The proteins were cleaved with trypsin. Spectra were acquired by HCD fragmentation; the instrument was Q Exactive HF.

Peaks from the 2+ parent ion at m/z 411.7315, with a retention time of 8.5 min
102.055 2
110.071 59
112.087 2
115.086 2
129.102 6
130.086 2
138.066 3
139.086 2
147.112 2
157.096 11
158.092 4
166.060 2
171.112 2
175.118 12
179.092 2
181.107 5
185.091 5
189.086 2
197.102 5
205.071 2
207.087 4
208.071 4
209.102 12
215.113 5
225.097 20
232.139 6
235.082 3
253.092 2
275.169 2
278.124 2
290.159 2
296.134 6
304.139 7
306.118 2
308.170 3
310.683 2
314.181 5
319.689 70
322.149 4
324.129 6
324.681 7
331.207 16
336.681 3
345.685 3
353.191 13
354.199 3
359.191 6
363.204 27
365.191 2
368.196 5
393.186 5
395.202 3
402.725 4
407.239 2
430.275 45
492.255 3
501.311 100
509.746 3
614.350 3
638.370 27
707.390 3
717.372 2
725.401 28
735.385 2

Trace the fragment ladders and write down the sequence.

The precursor's neutral mass is 821.448 Da, given m/z 411.7315 and charge 2+.

y ladder (C-terminus first), start = water + proton (19.018):
y1 175.118: +156.100 = R
y2 232.139: +57.021 = G
y3 331.207: +99.068 = V
y4 430.275: +99.068 = V
y5 501.311: +71.036 = A
y6 638.370: +137.059 = H
y7 725.401: +87.031 = S
Beyond the last y ion, up to the whole peptide (MH+): 97.05 = P

b series, read from the N-terminus, starting from a proton (1.007):
b2 185.091: +184.084 = a gap (could be P + S, in either order)
b3 322.149: +137.058 = H
b4 393.186: +71.037 = A
b5 492.255: +99.069 = V
The whole peptide (MH+ - H2O) lies 312.19 above the last b ion, matching tentatively R + R

The spectrum matches PSHAVVGR, whose calculated mass is 821.451 Da.

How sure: 99%
Marked peaks:
* 501.311 = y5
* 319.689 = y6²⁺
* 110.071 = imm H
* 430.275 = y4
* 725.401 = y7
* 363.204 = y7²⁺
* 638.370 = y6
* 225.097 = int. SH
* 331.207 = y3
* 209.102 = int. HA
* 175.118 = y1
* 157.096 = a2
* 304.139 = b3-H2O
* 296.134 = int. SHA
* 232.139 = y2
* 181.107 = int. HA-CO
* 185.091 = b2
* 314.181 = y3-NH3
* 215.113 = y2-NH3
* 393.186 = b4
* 197.102 = int. SH-CO
* 322.149 = b3
* 158.092 = y1-NH3
* 207.087 = int. SH-H2O
* 402.725 = precursor-H2O²⁺
* 354.199 = y7-H2O²⁺
* 707.390 = y7-H2O
* 308.170 = int. HAV
* 492.255 = b5
* 395.202 = int. SHAV
* 171.112 = int. AV
* 112.087 = imm R-NH3
* 365.191 = a4
* 278.124 = int. SHA-H2O
* 407.239 = int. HAVV